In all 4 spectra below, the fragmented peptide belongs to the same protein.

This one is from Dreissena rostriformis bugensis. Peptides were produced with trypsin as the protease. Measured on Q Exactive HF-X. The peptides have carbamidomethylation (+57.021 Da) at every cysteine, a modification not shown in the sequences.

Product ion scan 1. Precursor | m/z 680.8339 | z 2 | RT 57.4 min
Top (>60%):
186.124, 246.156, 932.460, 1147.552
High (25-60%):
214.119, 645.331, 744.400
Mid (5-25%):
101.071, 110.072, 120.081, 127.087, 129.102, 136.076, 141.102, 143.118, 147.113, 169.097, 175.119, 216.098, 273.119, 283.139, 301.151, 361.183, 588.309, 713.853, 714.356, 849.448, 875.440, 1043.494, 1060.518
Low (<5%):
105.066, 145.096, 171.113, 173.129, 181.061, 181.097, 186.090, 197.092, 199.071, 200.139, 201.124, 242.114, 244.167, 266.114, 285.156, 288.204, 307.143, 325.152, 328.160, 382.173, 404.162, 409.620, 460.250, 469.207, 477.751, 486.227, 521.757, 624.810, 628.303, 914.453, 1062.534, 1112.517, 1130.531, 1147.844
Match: NVSQGMVGQVDAR
Estimated confidence: very high
Close rivals: none in contention
Assignments:
mz,ion
101.071,Imm-Q
175.119,y1
186.124,a2
197.092,b2-17
214.119,b2
216.098,int. SQ
246.156,y2
273.119,int. SQG
283.139,b3-18
285.156,int. VGQ
301.151,b3
361.183,y3
404.162,int. SQGM
460.250,y4
469.207,b5-17
486.227,b5
521.757,y10-18^2
588.309,y5
628.303,y6-17
645.331,y6
744.400,y7
875.440,y8
914.453,y9-18
932.460,y9
1043.494,y10-17
1060.518,y10
1130.531,y11-17
1147.552,y11

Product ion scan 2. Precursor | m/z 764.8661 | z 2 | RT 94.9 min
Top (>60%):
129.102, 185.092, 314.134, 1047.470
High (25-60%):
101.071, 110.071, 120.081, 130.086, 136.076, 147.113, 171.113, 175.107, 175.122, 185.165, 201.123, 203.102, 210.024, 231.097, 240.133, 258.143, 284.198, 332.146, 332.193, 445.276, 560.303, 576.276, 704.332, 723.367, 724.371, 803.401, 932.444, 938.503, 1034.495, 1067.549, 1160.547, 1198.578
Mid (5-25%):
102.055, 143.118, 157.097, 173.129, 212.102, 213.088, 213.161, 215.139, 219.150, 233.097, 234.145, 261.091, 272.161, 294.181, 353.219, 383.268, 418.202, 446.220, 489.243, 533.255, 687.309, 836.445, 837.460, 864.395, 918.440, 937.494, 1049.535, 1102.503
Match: TTEMETIYDLGQK
Estimated confidence: very high
Close rivals: none in contention
Assignments:
mz,ion
101.071,Imm-Q
102.055,Imm-E
129.102,y1-18
130.086,y1-17
136.076,Imm-Y
147.113,y1
175.107,a2
185.092,b2-18
203.102,b2
258.143,y2-17
314.134,b3-18
332.146,b3
332.193,y3
445.276,y4
560.303,y5
723.367,y6
836.445,y7
937.494,y8

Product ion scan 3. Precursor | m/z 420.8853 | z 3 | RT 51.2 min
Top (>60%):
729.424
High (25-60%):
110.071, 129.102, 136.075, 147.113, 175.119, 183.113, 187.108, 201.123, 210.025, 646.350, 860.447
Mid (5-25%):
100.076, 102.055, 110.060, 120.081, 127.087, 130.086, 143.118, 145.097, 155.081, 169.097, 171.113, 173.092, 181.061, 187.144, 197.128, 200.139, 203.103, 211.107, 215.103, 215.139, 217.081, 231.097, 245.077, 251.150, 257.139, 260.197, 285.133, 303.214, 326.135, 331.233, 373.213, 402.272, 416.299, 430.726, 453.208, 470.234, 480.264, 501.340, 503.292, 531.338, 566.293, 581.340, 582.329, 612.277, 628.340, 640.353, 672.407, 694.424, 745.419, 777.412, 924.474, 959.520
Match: ATEVDVDDIKR
Estimated confidence: very high
Close rivals: none in contention
Assignments:
mz,ion
102.055,Imm-E
145.097,a2
155.081,b2-18
173.092,b2
175.119,y1
200.139,y3-17^2
303.214,y2
373.213,y6^2
416.299,y3
430.726,y7^2
480.264,y8^2
628.340,y5-18
646.350,y5
745.419,y6
860.447,y7
959.520,y8

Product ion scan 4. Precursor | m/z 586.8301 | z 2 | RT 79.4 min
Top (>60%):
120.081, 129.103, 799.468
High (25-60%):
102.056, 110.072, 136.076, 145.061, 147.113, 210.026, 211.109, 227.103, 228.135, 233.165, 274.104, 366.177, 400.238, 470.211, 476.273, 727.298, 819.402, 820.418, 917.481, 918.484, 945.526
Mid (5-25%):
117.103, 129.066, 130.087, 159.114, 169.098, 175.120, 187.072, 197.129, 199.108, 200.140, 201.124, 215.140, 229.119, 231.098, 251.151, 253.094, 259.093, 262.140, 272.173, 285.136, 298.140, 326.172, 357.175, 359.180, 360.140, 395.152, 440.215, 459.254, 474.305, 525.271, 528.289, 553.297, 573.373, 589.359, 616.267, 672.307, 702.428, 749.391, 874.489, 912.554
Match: VQAGDIITIDK
Estimated confidence: very high
Close rivals: none in contention
Assignments:
mz,ion
129.103,y1-18
130.087,y1-17
147.113,y1
200.140,a2
211.109,b2-17
228.135,b2
262.140,y2
357.175,int. AGDI
476.273,y4
528.289,y10-18^2
589.359,y5
874.489,y8
945.526,y9

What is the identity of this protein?
RuvB-like helicase (DPMN_053631, A0A9D4CNQ9, Dreissena polymorpha).

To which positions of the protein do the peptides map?
NVSQGMVGQVDAR (40-52), TTEMETIYDLGQK (164-176), VQAGDIITIDK (186-196), ATEVDVDDIKR (417-427).

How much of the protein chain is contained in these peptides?
10% (48 of 465 residues).